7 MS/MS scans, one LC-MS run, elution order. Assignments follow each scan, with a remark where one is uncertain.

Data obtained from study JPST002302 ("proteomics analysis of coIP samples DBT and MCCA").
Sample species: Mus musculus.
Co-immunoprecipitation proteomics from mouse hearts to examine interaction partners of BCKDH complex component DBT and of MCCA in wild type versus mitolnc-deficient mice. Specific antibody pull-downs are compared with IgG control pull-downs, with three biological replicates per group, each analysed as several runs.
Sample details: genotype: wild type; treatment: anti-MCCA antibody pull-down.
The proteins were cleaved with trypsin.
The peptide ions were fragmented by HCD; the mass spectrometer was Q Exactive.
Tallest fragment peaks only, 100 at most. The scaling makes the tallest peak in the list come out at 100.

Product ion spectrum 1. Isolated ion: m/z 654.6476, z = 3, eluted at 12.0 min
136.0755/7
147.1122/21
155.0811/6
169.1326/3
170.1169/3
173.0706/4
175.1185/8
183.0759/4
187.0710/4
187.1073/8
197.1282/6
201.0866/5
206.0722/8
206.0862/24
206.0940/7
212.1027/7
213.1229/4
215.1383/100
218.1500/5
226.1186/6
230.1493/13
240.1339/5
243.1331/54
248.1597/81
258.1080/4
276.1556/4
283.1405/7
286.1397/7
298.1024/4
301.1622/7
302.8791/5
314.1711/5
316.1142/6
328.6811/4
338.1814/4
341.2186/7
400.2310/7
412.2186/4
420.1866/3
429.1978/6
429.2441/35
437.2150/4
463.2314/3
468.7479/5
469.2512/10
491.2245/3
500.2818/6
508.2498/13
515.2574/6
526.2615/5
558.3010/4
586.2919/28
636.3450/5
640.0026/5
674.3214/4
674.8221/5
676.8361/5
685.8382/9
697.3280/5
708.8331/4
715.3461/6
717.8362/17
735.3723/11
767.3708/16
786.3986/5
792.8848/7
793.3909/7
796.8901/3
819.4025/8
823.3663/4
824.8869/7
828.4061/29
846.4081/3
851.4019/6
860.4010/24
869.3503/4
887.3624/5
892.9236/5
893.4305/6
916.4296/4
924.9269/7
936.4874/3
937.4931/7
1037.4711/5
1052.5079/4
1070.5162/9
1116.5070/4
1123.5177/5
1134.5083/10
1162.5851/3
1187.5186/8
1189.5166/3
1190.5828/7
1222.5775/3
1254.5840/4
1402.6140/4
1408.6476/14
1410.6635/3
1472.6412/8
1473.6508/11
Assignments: 147.1122 -> y1 +K, 248.1597 -> y2 +T, 1134.5083 -> y9, 674.3214 -> y11²⁺ +GR, 717.8362 -> y12²⁺ +S, 767.3708 -> y13²⁺ +V, 824.8869 -> y14²⁺ +D, 860.4010 -> y15²⁺ +A, 924.9269 -> y16²⁺ +E, 243.1331 -> b2 +LE, 314.1711 -> b3 +A, 429.1978 -> b4 +D, 230.1493 -> y2-H2O, 1070.5162 -> y9-CH4SO, 1116.5070 -> y9-H2O, 685.8382 -> y12-CH4SO²⁺, 708.8331 -> y12-H2O²⁺, 735.3723 -> y13-CH4SO²⁺, 792.8848 -> y14-CH4SO²⁺, 828.4061 -> y15-CH4SO²⁺, 851.4019 -> y15-H2O²⁺, 892.9236 -> y16-CH4SO²⁺, 215.1383 -> a2, 183.0759 -> int. EA-H2O, 187.0710 -> int. AD, 187.1073 -> int. VS, 201.0866 -> int. EA, 286.1397 -> int. ADV, 298.1024 -> int. EAD-H2O, 301.1622 -> int. SGR, 316.1142 -> int. EAD, 400.2310 -> int. VSGR, 674.8221 -> y11²⁺ M+1, 793.3909 -> y14-CH4SO²⁺ M+1, 893.4305 -> y16-CH4SO²⁺ M+1
Top hit: LEADVSGRPPPTM[+15.9949]EW[+31.9898]TK [70%]; alternatively LEADVSGRPP[+15.9949]PTMEW[+31.9898]TK [5%]; alternatively LEADVSGRPPP[+15.9949]TMEW[+31.9898]TK [5%]; alternatively none of these [20%]
The peaks do not settle the modification site.
Protein's organism: Mus musculus; Measured neutral mass: 1960.921 Da

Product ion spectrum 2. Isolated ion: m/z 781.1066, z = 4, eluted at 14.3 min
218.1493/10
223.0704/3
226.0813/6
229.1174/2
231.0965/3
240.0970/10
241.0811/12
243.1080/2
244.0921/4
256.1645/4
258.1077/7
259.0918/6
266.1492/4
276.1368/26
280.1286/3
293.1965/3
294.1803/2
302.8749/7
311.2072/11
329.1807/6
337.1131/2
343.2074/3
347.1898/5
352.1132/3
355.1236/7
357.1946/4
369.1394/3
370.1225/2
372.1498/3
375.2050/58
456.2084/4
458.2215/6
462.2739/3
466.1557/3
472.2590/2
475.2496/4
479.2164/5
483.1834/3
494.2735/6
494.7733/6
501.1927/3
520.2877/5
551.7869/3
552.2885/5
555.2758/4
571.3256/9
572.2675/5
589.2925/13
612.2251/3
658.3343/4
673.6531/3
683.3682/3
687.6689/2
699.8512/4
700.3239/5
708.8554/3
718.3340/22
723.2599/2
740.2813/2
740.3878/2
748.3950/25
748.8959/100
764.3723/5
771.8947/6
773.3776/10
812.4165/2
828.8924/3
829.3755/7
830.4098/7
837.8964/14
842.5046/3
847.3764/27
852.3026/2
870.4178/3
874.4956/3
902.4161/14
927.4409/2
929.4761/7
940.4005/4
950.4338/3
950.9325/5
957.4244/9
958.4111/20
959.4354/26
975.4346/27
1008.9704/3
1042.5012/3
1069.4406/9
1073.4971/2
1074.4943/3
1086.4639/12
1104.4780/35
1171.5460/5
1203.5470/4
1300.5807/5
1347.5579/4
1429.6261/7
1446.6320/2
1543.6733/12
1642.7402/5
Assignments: 218.1493 -> y2 +AK, 347.1898 -> y3 +E, 475.2496 -> y4 +Q, 589.2925 -> y5 +N, 718.3340 -> y6 +E, 847.3764 -> y7 +E, 975.4346 -> y8 +Q, 1104.4780 -> y9 +E, 1203.5470 -> y10 +V, 1446.6320 -> y12 +EN, 276.1368 -> b2 +M[+15.9949]K, 375.2050 -> b3 +V, 472.2590 -> b4 +P, 571.3256 -> b5 +V, 830.4098 -> b8 +SGD, 929.4761 -> b9 +V, 658.3343 -> b12²⁺ +KEE, 708.8554 -> b13²⁺ +T, 773.3776 -> b14²⁺ +E, 837.8964 -> b15²⁺ +E, 902.4161 -> b16²⁺ +E, 959.4354 -> b17²⁺ +N, 1008.9704 -> b18²⁺ +V, 1073.4971 -> b19²⁺ +E, 329.1807 -> y3-H2O, 458.2215 -> y4-NH3, 572.2675 -> y5-NH3, 700.3239 -> y6-H2O, 957.4244 -> y8-H2O, 958.4111 -> y8-NH3, 479.2164 -> y8-H2O²⁺, 1086.4639 -> y9-H2O, 311.2072 -> b3-CH4SO, 357.1946 -> b3-H2O, 520.2877 -> b10-H2O²⁺, 699.8512 -> b13-H2O²⁺, 764.3723 -> b14-H2O²⁺, 828.8924 -> b15-H2O²⁺, 950.4338 -> b17-H2O²⁺, 950.9325 -> b17-NH3²⁺, 226.0813 -> int. EN-H2O, 229.1174 -> int. VE, 231.0965 -> int. ET, 240.0970 -> int. EQ-H2O, 241.0811 -> int. EE-H2O, 243.1080 -> int. NQ, 244.0921 -> int. EN, 258.1077 -> int. EQ, 259.0918 -> int. EE, 372.1498 -> int. ENQ, 456.2084 -> int. PVSGD, 501.1927 -> int. QEEN, 555.2758 -> int. PVSGDV
Top hit: M[+15.9949]KVPVSGDVKEETEEENVEQEENQEAK at M+1 [99%]
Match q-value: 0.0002; Protein's organism: Mus musculus; Measured neutral mass: 3120.397 Da (M+1 peak)

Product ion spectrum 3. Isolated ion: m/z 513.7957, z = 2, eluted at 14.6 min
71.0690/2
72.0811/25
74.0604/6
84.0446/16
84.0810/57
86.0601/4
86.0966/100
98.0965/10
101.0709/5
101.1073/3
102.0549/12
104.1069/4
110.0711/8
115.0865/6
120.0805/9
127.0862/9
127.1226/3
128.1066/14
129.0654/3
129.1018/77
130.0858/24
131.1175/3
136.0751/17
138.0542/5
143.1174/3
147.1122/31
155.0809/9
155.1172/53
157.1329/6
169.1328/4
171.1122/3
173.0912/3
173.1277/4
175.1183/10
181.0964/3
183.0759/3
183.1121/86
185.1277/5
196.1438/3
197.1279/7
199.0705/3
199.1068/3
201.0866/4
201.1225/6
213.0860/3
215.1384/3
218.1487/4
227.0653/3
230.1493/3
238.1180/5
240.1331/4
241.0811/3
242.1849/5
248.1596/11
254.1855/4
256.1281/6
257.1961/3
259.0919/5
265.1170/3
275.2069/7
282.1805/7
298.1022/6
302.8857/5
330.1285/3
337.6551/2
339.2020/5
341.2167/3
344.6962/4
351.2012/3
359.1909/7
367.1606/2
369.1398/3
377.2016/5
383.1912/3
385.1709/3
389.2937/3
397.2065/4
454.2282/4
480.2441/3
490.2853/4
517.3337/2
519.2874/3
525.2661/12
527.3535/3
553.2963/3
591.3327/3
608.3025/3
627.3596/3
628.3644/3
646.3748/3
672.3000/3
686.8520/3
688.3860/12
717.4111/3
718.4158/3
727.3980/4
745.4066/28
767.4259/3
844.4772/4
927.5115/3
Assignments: 147.1122 -> y1 +K, 248.1596 -> y2 +T, 377.2016 -> y3 +E, 490.2853 -> y4 +I, 591.3327 -> y5 +T, 688.3860 -> y6 +P, 344.6962 -> y6²⁺, 745.4066 -> y7 +G, 844.4772 -> y8 +V, 183.1121 -> b2 +[+26.0157]-VG, 282.1805 -> b3 +V, 339.2020 -> b4 +G, 129.1018 -> y1-H2O, 130.0858 -> y1-NH3, 230.1493 -> y2-H2O, 359.1909 -> y3-H2O, 727.3980 -> y7-H2O, 519.2874 -> b6-H2O, 98.0965 -> a1, 155.1172 -> a2, 254.1855 -> a3, 127.0862 -> int. GP-CO, 155.0809 -> int. GP, 171.1122 -> int. PT-CO, 181.0964 -> int. PT-H2O, 197.1279 -> int. TI-H2O, 199.1068 -> int. PT, 215.1384 -> int. TI, 238.1180 -> int. GPT-H2O, 256.1281 -> int. GPT, 72.0811 -> immonium V, 74.0604 -> immonium T, 84.0446 -> immonium E-H2O, 84.0810 -> immonium K-NH3, 86.0966 -> immonium L/I, 101.1073 -> immonium K, 102.0549 -> immonium E
Top hit: [+26.0157]-VGVGPTIETK [75%]; alternatively none of these [25%]
Measured neutral mass: 1025.577 Da

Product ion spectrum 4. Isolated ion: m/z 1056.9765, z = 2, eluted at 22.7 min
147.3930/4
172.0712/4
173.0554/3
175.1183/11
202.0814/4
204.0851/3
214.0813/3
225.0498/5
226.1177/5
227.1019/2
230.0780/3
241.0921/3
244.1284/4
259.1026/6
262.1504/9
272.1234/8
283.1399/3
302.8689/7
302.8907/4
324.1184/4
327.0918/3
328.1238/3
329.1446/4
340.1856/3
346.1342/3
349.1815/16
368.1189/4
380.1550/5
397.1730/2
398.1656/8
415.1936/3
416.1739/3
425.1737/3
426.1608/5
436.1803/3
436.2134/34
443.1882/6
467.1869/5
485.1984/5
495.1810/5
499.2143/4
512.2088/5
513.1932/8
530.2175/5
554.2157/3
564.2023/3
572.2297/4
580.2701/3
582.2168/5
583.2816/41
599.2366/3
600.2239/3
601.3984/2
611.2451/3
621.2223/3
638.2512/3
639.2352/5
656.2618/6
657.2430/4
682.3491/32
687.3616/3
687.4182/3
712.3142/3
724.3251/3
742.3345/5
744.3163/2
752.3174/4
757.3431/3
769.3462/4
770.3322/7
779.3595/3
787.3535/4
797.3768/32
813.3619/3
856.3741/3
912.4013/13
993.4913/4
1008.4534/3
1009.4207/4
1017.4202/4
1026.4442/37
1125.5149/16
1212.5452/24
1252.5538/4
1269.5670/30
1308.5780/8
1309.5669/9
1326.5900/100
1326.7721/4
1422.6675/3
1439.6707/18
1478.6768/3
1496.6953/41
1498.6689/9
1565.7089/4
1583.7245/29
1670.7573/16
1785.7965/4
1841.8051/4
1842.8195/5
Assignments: 175.1183 -> y1 +R, 262.1504 -> y2 +S, 349.1815 -> y3 +S, 436.2134 -> y4 +S, 583.2816 -> y5 +F, 682.3491 -> y6 +V, 797.3768 -> y7 +D, 912.4013 -> y8 +D, 1026.4442 -> y9 +N, 1125.5149 -> y10 +V, 1212.5452 -> y11 +S, 1269.5670 -> y12 +G, 1326.5900 -> y13 +G, 1439.6707 -> y14 +L, 1496.6953 -> y15 +G, 1583.7245 -> y16 +S, 1670.7573 -> y17 +S, 1841.8051 -> y19 +GN, 173.0554 -> b2 +N[+0.9840]G, 272.1234 -> b3 +V, 329.1446 -> b4 +G, 443.1882 -> b5 +N, 530.2175 -> b6 +S, 787.3535 -> b9 +SGL, 779.3595 -> y7-H2O, 1009.4207 -> y9-NH3, 1308.5780 -> y13-H2O, 1309.5669 -> y13-NH3, 1478.6768 -> y15-H2O, 1565.7089 -> y16-H2O, 425.1737 -> b5-H2O, 426.1608 -> b5-NH3, 512.2088 -> b6-H2O, 513.1932 -> b6-NH3, 599.2366 -> b7-H2O, 600.2239 -> b7-NH3, 656.2618 -> b8-H2O, 657.2430 -> b8-NH3, 769.3462 -> b9-H2O, 770.3322 -> b9-NH3, 244.1284 -> a3, 415.1936 -> a5, 172.0712 -> int. GN, 202.0814 -> int. NS, 230.0780 -> int. ND, 241.0921 -> int. GNS-H2O, 259.1026 -> int. GNS, 346.1342 -> int. GNSS, 416.1739 -> int. SVND, 1842.8195 -> y19 M+1
Top hit: N[+0.9840]GVGNSSGLGGSVNDDVFSSSR [95%]
Precursor error: +1.4 ppm; Protein's organism: Mus musculus; Measured neutral mass: 2111.938 Da

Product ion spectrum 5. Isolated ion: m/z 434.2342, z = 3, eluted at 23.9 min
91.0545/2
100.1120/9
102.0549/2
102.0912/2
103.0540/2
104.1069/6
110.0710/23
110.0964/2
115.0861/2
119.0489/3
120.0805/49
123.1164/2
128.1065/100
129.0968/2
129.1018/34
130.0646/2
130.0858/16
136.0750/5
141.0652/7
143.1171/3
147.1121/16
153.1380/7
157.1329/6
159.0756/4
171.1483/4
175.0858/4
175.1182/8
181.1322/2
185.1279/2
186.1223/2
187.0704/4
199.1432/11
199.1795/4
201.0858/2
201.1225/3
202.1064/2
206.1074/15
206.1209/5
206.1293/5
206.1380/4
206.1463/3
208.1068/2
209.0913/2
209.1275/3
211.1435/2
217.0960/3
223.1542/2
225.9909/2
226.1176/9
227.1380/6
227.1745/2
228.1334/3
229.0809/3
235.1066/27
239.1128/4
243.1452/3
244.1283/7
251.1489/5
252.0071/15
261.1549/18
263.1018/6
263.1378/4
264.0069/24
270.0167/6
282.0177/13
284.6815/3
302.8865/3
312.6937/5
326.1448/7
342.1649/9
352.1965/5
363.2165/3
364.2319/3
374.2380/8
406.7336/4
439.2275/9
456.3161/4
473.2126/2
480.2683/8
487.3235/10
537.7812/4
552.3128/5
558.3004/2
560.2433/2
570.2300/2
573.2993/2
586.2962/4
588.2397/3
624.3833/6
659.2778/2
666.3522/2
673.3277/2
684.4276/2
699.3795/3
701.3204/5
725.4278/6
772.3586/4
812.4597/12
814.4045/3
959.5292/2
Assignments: 147.1121 -> y1 +K, 261.1549 -> y2 +N, 374.2380 -> y3 +I, 487.3235 -> y4 +L, 624.3833 -> y5 +H, 312.6937 -> y5²⁺, 725.4278 -> y6 +T, 363.2165 -> y6²⁺, 812.4597 -> y7 +S, 406.7336 -> y7²⁺, 959.5292 -> y8 +F, 480.2683 -> y8²⁺, 537.7812 -> y9²⁺ +D, 573.2993 -> y10²⁺ +A, 227.1380 -> b2 +[+42.0106]-IA, 342.1649 -> b3 +D, 129.1018 -> y1-H2O, 130.0858 -> y1-NH3, 243.1452 -> y2-H2O, 244.1283 -> y2-NH3, 209.1275 -> b2-H2O, 128.1065 -> a1, 199.1432 -> a2, 159.0756 -> int. AD-CO, 187.0704 -> int. AD, 199.1795 -> int. LI-CO, 217.0960 -> int. FS-H2O, 223.1542 -> int. HL-CO, 227.1745 -> int. LI, 228.1334 -> int. IN, 235.1066 -> int. FS, 239.1128 -> int. TH, 251.1489 -> int. HL, 263.1018 -> int. DF, 326.1448 -> int. STH, 352.1965 -> int. THL, 364.2319 -> int. HLI, 439.2275 -> int. STHL, 473.2126 -> int. FSTH, 110.0710 -> immonium H, 120.0805 -> immonium F
Top hit: [+42.0106]-IADFSTHLINK [85%]; alternatively none of these [15%]
Precursor error: -1.2 ppm; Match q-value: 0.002; Protein's organism: Mus musculus; Measured neutral mass: 1299.681 Da

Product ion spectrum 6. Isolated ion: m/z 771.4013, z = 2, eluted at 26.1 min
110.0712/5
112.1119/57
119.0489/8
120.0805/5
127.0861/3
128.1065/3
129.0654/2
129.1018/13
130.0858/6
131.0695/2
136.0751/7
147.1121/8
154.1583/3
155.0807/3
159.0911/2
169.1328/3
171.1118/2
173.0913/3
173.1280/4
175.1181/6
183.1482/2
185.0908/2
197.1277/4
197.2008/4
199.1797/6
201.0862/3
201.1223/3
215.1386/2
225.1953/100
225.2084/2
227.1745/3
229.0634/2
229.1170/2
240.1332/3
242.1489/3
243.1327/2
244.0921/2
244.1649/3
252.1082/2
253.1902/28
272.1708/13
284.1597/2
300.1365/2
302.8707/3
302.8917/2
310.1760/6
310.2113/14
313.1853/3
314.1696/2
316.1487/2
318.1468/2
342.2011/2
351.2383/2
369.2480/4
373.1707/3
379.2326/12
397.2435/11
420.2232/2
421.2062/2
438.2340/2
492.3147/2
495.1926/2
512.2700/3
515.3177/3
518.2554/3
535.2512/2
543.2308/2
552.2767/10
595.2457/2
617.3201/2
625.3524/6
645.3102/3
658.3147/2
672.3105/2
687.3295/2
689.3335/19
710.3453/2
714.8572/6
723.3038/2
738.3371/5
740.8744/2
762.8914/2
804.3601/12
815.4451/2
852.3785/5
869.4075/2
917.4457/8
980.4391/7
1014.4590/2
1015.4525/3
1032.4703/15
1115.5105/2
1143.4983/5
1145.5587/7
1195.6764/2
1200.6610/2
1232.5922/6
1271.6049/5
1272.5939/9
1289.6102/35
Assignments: 147.1121 -> y1 +K, 310.1760 -> y2 +Y, 438.2340 -> y3 +Q, 552.2767 -> y4 +N, 689.3335 -> y5 +H, 804.3601 -> y6 +D, 917.4457 -> y7 +I, 1032.4703 -> y8 +D, 1145.5587 -> y9 +L, 1232.5922 -> y10 +S, 1289.6102 -> y11 +G, 645.3102 -> y11²⁺, 253.1902 -> b2 +[+26.0157]-LL, 310.2113 -> b3 +G, 397.2435 -> b4 +S, 625.3524 -> b6 +LD, 129.1018 -> y1-H2O, 130.0858 -> y1-NH3, 420.2232 -> y3-H2O, 421.2062 -> y3-NH3, 535.2512 -> y4-NH3, 672.3105 -> y5-NH3, 1014.4590 -> y8-H2O, 1015.4525 -> y8-NH3, 1271.6049 -> y11-H2O, 1272.5939 -> y11-NH3, 379.2326 -> b4-H2O, 492.3147 -> b5-H2O, 112.1119 -> a1, 225.1953 -> a2, 369.2480 -> a4, 762.8914 -> precursor-NH3²⁺, 171.1118 -> int. LG, 173.1280 -> int. SL-CO, 201.1223 -> int. SL, 229.1170 -> int. LD, 252.1082 -> int. HN, 316.1487 -> int. SLD, 342.2011 -> int. LDI, 373.1707 -> int. GSLD, 495.1926 -> int. DHNQ, 543.2308 -> int. HNQY, 110.0712 -> immonium H, 136.0751 -> immonium Y
Top hit: [+26.0157]-LLGSLDIDHNQYK [60%]; alternatively none of these [40%]
Measured neutral mass: 1540.788 Da

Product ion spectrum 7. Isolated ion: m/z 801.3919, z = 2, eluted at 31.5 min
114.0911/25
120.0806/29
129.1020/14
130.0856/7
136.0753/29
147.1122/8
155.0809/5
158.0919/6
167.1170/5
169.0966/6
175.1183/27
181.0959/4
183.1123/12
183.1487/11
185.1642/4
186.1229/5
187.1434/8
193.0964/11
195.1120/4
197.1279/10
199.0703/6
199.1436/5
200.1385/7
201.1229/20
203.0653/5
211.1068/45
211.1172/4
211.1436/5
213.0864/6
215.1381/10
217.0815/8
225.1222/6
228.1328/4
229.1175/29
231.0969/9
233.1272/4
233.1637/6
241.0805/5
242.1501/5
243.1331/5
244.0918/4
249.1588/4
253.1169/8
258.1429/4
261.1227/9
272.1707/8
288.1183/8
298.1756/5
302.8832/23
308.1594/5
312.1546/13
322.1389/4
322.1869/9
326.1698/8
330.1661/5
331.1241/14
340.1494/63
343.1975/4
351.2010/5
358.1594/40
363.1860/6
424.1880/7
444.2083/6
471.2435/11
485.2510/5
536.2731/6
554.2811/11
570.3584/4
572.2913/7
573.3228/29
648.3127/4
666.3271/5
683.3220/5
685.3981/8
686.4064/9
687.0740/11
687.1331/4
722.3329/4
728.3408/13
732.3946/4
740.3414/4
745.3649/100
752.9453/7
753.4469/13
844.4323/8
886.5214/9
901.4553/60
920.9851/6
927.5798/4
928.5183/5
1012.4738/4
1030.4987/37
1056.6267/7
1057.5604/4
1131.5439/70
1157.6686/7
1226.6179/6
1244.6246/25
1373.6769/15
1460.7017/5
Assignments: 175.1183 -> y1 +R, 322.1869 -> y2 +F, 485.2510 -> y3 +Y, 648.3127 -> y4 +Y, 745.3649 -> y5 +P, 844.4323 -> y6 +V, 901.4553 -> y7 +G, 1030.4987 -> y8 +E, 1131.5439 -> y9 +T, 1244.6246 -> y10 +L, 1373.6769 -> y11 +E, 1460.7017 -> y12 +S, 229.1175 -> b2 +[+42.0106]-VS, 358.1594 -> b3 +E, 471.2435 -> b4 +L, 572.2913 -> b5 +T, 158.0919 -> y1-NH3, 728.3408 -> y5-NH3, 1226.6179 -> y10-H2O, 211.1068 -> b2-H2O, 340.1494 -> b3-H2O, 554.2811 -> b5-H2O, 683.3220 -> b6-H2O, 740.3414 -> b7-H2O, 114.0911 -> a1, 201.1229 -> a2, 330.1661 -> a3, 187.1434 -> int. LT-CO, 197.1279 -> int. VP, 199.0703 -> int. SE-H2O, 213.0864 -> int. TE-H2O, 215.1381 -> int. LT, 217.0815 -> int. SE, 225.1222 -> int. EL-H2O, 231.0969 -> int. TE, 233.1272 -> int. PY-CO, 243.1331 -> int. EL, 261.1227 -> int. PY, 288.1183 -> int. TEG, 424.1880 -> int. PYY, 120.0806 -> immonium F, 136.0753 -> immonium Y
Top hit: [+42.0106]-VSELTEGVPYYFR [85%]; alternatively none of these [15%]
Precursor error: -5.0 ppm; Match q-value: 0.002; Protein's organism: Mus musculus; Measured neutral mass: 1600.769 Da